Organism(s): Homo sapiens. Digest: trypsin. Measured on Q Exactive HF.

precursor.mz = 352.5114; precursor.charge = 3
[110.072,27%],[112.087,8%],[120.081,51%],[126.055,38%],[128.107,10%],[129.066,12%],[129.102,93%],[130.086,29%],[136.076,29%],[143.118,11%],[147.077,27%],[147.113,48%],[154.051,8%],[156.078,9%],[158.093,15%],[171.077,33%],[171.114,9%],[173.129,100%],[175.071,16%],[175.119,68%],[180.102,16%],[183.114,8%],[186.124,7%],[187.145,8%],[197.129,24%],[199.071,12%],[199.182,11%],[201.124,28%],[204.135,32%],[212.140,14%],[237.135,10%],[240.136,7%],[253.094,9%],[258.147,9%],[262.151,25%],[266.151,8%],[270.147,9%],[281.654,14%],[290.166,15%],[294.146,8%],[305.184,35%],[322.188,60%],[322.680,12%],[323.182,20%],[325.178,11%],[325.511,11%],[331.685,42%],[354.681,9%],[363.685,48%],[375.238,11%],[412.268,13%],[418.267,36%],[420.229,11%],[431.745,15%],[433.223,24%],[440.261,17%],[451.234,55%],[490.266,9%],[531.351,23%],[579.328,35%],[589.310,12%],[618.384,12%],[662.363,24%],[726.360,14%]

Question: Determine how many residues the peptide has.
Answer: The peptide is 8 residues long.

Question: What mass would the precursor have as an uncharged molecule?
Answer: M = (m/z − 1.00728) × 3 = 1054.512 Da.

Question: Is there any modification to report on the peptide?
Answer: Yes, namely oxidation on M4.

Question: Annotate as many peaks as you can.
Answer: {"112.09": "imm. R-NH3", "120.08": "imm. F", "158.09": "y1-NH3+", "175.12": "y1+", "199.07": "b2-H2O+", "281.65": "y4-NH3++", "290.17": "y4++", "294.15": "b5-H2O++", "322.19": "y2+", "331.69": "y5-CH4SO++", "354.68": "y5-H2O++", "363.69": "y5++", "420.23": "y6++", "433.22": "y3-H2O+", "451.23": "y3+", "579.33": "y4+", "662.36": "y5-CH4SO+", "726.36": "y5+"}

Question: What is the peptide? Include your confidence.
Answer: ESIM[Oxidation]KEFR (prob. 99%)

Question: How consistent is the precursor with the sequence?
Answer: Expected m/z 352.5112; deviation +0.6 ppm.

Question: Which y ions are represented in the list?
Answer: y1, y2, y3, y4, y5 and y6.

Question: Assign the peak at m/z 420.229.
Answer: You are looking at y6++ at m/z 420.229, which corresponds to the last 6 residues (IMKEFR), charge 2+.

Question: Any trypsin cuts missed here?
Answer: The enzyme failed to cut after K5, giving a count of 1.